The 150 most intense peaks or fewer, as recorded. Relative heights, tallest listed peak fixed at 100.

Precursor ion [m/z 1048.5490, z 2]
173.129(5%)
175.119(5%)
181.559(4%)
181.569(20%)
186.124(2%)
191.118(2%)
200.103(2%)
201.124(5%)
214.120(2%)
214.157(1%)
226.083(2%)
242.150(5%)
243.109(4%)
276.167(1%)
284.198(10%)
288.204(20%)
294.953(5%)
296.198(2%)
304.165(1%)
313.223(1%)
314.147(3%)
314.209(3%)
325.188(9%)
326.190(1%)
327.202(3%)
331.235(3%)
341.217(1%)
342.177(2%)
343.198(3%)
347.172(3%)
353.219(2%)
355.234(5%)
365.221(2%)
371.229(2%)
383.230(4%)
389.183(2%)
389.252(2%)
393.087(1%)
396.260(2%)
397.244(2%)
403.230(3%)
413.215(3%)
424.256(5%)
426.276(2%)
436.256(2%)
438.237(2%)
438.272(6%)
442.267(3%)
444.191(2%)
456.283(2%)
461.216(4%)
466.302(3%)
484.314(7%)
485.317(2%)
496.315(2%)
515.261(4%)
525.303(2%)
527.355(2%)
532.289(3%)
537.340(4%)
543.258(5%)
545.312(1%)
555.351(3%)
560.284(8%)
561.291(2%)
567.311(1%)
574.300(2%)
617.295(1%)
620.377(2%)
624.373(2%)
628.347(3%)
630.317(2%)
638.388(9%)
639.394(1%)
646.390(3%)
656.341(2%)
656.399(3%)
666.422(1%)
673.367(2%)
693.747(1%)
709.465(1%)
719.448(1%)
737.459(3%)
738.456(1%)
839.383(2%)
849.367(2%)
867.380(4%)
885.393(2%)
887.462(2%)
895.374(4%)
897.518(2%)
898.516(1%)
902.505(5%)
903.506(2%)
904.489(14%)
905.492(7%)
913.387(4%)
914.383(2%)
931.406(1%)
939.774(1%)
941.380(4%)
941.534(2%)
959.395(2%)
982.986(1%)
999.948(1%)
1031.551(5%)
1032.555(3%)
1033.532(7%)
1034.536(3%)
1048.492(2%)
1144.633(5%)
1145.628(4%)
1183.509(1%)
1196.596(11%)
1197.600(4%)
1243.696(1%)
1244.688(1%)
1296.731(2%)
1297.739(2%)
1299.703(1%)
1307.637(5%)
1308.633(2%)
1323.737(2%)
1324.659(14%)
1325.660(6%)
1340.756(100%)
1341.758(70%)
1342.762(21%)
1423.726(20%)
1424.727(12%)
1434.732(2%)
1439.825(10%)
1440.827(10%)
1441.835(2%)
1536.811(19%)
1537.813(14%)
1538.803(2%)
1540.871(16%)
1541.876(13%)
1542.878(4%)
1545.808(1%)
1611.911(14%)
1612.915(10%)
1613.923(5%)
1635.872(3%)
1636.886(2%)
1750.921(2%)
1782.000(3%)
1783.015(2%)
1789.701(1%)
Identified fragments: 1423.726 -> y(11), 288.204 -> y(2), 1536.811 -> y(12), 904.489 -> y(7), 1537.813 -> y(12) iso1, 1324.659 -> y(10), 1424.727 -> y(11) iso1, 1196.596 -> y(9), 560.284 -> b(5), 905.492 -> y(7) iso1, 1033.532 -> y(8), 1325.660 -> y(10) iso1, 1307.637 -> y(10)-NH3, 175.119 -> y(1), 543.258 -> b(5)-NH3, 1197.600 -> y(9) iso1, 461.216 -> b(4), 347.172 -> b(3), 314.147 -> internal AQN, 1635.872 -> y(13), 1034.536 -> y(8) iso1, 413.215 -> internal AQNV, 532.289 -> a(5), 403.230 -> y(3), 327.202 -> internal NVI, 342.177 -> internal QNV, 1308.633 -> y(10)-NH3 iso1, 389.183 -> internal PYQ, 444.191 -> b(4)-NH3, 656.341 -> b(6)-NH3, 673.367 -> b(6), 887.462 -> y(7)-NH3, 1636.886 -> y(13) iso1, 191.118 -> a(2), 561.291 -> b(5) iso1, 617.295 -> internal PYQID, 341.217 -> internal IVQ
Suggested sequence: FAQNVIVQYEPYQIDIR [firm]
Formula: C97H146N24O28 | Calculated monoisotopic mass: 2095.0738 Da | Explained intensity: 28% | Cleavages seen: 11 of 16 | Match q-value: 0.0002 | Precursor neutral mass: 2095.083 Da | Residues the ladder does not order: F1-Q3, P11-I14

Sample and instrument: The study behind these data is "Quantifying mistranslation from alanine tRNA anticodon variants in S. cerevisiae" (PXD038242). Sampled organism(s): Saccharomyces cerevisiae. Sample details: material: cells; medium: medium lacking leucine and uracil. Enzymatic digestion was performed using trypsin. MS instrument: Orbitrap Eclipse | fragmentation: HCD.